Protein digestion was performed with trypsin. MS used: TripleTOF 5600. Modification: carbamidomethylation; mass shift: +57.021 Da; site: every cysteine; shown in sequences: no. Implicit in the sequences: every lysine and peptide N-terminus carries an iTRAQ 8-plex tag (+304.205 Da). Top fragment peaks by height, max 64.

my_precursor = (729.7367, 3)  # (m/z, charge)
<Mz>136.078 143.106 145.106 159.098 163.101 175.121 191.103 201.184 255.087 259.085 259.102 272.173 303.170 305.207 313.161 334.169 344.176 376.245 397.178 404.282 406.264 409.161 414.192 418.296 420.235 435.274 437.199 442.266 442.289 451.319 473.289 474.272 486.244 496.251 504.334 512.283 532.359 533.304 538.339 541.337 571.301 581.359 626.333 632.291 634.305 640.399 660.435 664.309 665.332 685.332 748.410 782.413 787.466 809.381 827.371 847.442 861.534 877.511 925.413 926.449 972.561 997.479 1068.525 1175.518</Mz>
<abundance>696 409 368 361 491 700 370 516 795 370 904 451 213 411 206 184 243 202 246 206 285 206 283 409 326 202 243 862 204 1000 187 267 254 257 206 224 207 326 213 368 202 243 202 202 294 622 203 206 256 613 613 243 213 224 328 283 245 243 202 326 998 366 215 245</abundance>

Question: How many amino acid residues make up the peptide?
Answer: Peptide length = 14 residues.

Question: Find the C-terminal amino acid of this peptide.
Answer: K, that is, lysine.

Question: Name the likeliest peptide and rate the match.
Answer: DEN[Deamidated]YVAALDVVLEK
Est. probability: 98%

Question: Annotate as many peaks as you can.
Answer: y1 at 451.319; imm Y at 136.078; b6 at 997.479; b4 at 827.371; b1 at 420.235; b5 at 926.449; b7 at 1068.525; b3 at 664.309

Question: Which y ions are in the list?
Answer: y1.

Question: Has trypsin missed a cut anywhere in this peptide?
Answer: Count: 0.

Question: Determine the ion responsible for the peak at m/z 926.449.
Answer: m/z 926.449: b5, the first 5 residues (DENYV), charge 1+.

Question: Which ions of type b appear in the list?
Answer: b1, b3, b4, b5, b6 and b7.